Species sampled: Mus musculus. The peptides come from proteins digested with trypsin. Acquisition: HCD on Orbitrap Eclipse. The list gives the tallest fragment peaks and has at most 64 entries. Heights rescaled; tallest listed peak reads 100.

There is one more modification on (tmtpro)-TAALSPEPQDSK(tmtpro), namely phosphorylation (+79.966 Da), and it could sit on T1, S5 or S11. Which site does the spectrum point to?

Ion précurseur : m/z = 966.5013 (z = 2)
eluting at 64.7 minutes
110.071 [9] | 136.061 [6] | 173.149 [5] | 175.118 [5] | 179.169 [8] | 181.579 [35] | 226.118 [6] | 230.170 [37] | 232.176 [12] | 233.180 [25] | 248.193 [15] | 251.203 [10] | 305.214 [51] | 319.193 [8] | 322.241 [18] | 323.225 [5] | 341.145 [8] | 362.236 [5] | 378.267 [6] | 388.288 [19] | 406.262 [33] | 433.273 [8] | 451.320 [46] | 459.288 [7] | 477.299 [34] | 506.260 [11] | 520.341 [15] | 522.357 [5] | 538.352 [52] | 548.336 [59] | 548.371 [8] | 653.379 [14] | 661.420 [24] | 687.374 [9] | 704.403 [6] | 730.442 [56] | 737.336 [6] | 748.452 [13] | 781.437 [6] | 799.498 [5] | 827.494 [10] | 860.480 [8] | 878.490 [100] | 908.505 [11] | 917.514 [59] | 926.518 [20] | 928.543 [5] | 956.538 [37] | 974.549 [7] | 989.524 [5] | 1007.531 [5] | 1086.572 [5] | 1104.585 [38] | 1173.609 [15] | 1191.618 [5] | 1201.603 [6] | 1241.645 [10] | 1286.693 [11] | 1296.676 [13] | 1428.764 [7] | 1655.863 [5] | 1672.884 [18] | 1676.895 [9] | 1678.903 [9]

b1 at 406.262, b2 at 477.299 and b3 at 548.336: consistent with S5, not with T1. S5 fits y2 at 538.352, y5 at 878.490 and y7 at 1104.585; the alternative, S11, fails to. Position of the modification: S5. Written out: (tmtpro)-TAALS(ph)PEPQDSK(tmtpro).

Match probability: 99%
Fragment assignments: [(451.320, "y1 +K(tmtpro)"), (538.352, "y2 +S"), (653.379, "y3 +D"), (781.437, "y4 +Q"), (878.490, "y5 +P"), (1007.531, "y6 +E"), (1104.585, "y7 +P"), (406.262, "b1 +(tmtpro)-T"), (477.299, "b2 +A"), (548.336, "b3 +A"), (661.420, "b4 +L"), (860.480, "y5-18"), (989.524, "y6-18"), (1086.572, "y7-18"), (1173.609, "y8-98"), (1286.693, "y9-98"), (1428.764, "y11-98"), (459.288, "b2-18"), (730.442, "b5-98"), (827.494, "b6-98"), (956.538, "b7-98"), (1296.676, "b10-98"), (378.267, "a1"), (520.341, "a3"), (917.514, "precursor-98(2+)"), (226.118, "internal PQ"), (341.145, "internal PQD"), (305.214, "whole tag")]